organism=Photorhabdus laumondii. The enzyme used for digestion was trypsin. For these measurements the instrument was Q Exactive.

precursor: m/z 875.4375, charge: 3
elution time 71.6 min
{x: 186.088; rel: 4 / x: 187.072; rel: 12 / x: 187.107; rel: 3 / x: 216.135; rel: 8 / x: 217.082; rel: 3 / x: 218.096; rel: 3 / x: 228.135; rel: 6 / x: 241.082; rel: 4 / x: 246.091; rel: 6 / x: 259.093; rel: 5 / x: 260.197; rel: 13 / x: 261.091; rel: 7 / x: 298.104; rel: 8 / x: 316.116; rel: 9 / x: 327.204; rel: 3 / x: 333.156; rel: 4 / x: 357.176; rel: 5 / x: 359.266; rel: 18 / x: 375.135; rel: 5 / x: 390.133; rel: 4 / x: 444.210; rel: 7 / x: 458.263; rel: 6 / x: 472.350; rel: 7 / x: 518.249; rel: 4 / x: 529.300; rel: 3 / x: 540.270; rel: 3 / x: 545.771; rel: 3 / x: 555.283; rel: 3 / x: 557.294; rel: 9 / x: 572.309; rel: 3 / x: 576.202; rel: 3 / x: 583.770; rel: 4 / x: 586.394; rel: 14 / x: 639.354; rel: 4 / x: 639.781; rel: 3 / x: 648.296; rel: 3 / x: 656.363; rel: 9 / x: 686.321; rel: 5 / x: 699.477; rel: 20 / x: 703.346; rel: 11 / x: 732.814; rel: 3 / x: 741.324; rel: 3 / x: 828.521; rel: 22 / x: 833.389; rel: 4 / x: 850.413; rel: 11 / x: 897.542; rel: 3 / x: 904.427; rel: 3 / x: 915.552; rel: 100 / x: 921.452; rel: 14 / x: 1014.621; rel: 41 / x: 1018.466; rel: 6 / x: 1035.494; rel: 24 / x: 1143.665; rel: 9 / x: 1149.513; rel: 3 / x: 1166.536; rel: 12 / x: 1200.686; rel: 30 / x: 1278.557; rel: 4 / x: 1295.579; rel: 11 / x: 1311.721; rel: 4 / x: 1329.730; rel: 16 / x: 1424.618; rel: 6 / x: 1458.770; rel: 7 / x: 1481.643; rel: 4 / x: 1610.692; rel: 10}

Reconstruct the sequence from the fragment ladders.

Precursor record: m/z 875.4375 | charge 3+ | neutral mass 2623.291 Da.

y ladder, starting at 19.018 for water plus a proton, read from the C-terminus:
y2 260.197: +241.179 = a gap (could be K + L/I, in either order)
y3 359.266: +99.069 = V
y4 472.350: +113.084 = L/I
y5 586.394: +114.044 = N
y6 699.477: +113.083 = L/I
y7 828.521: +129.044 = E
y8 915.552: +87.031 = S
y9 1014.621: +99.069 = V
y10 1143.665: +129.044 = E
y11 1200.686: +57.021 = G
y12 1329.730: +129.044 = E
y13 1458.770: +129.040 = E
Delta (MH+ - last y): 1165.53 = an unread stretch

b series, N-terminal residue first, counted from a proton (1.007):
b2 216.135: +215.128 = a gap (could be K + S, in either order)
b4 458.263: +242.128 = a gap (could be E + L/I, or K + N, in either order)
b5 572.309: +114.046 = N
b6 703.346: +131.037 = M
b7 850.413: +147.067 = F
b8 921.452: +71.039 = A
b9 1035.494: +114.042 = N
b10 1166.536: +131.042 = M
b11 1295.579: +129.043 = E
b12 1424.618: +129.039 = E
b13 1481.643: +57.025 = G
b14 1610.692: +129.049 = E

Result: [215.128 Da][242.128 Da]NMFANMEEGEVSELNLV[241.179 Da], incomplete where a mass is shown. Mass does not tell L from I, so L stands for either.

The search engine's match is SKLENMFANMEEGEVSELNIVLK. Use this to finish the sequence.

Gap 215.128 -> SK (215.127)
Gap 242.128 -> LE (242.127)
Gap 241.179 -> LK (241.179)
Whole peptide: calculated 2623.287 Da, measured 2623.291.

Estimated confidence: 0.98
Explained peaks: 186.088 internal AN; 187.072 internal EG; 187.107 internal VS; 216.135 b2; 217.082 internal SE; 218.096 internal NM-CO; 228.135 internal LN; 241.082 internal EE-H2O; 246.091 internal NM; 259.093 internal EE; 260.197 y2; 261.091 internal ME; 298.104 internal EEG-H2O; 316.116 internal EEG; 327.204 internal NIV; 333.156 internal FAN; 357.176 internal LEN; 359.266 y3; 375.135 internal ENM; 390.133 internal MEE; 444.210 internal SELN; 458.263 b4; 472.350 y4; 518.249 b9^2; 555.283 b5-NH3; 572.309 b5; 583.770 b10^2; 586.394 y5; 639.781 b11-NH3^2; 648.296 b11^2; 656.363 y12-H2O^2; 686.321 b6-NH3; 699.477 y6; 703.346 b6; 732.814 b13-NH3^2; 741.324 b13^2; 828.521 y7; 833.389 b7-NH3; 850.413 b7; 897.542 y8-H2O; 904.427 b8-NH3; 915.552 y8; 921.452 b8; 1014.621 y9; 1018.466 b9-NH3; 1035.494 b9; 1143.665 y10; 1149.513 b10-NH3; 1166.536 b10; 1200.686 y11; 1278.557 b11-NH3; 1295.579 b11; 1311.721 y12-H2O; 1329.730 y12; 1424.618 b12; 1458.770 y13; 1481.643 b13; 1610.692 b14